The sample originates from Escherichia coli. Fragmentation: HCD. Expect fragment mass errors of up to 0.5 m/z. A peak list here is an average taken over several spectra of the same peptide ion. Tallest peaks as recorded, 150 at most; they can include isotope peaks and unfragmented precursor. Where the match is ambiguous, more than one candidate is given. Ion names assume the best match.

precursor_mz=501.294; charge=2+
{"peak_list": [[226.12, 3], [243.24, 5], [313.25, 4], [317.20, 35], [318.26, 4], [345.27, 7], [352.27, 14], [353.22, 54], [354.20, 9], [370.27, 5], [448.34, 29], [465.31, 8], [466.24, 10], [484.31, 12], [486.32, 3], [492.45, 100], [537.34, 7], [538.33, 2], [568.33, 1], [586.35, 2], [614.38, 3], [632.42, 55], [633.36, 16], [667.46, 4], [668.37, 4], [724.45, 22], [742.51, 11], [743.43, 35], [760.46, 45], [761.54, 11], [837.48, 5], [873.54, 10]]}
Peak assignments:
- y(3) +GLK, 317.20
- y(4) +M, 448.34
- y(6) +IA, 632.42
- y(7) +Q, 760.46
- y(8) +L, 873.54
- b(3) +QLQ, 370.27
- b(7), 742.51
- y(2)-NH3, 243.24
- y(6)-H2O, 614.38
- y(7)-NH3, 743.43
- b(3)-H2O, 352.27
- b(3)-NH3, 353.22
- b(4)-H2O, 465.31
- b(4)-NH3, 466.24
- b(5)-NH3, 537.34
- b(6)-H2O, 667.46
- b(7)-H2O, 724.45
- b(8)-H2O, 837.48
- prec-H2O++, 492.45
- b(3)-NH3 isotope, 354.20
- b(5)-NH3 isotope, 538.33
- y(6) isotope, 633.36
- y(7) isotope, 761.54
Proposed peptides:
#1 QLQIAMGLK, confident
Molecular formula: C44H80N12O12S | Explained intensity: 92% | Bond coverage: 6 of 8 | Protein: Glycogen synthase (glgA, P0A6U8) | Protein positions: 279-287 | Taxon: Escherichia coli | Stretches of unproven order: I4-A5, L8-K9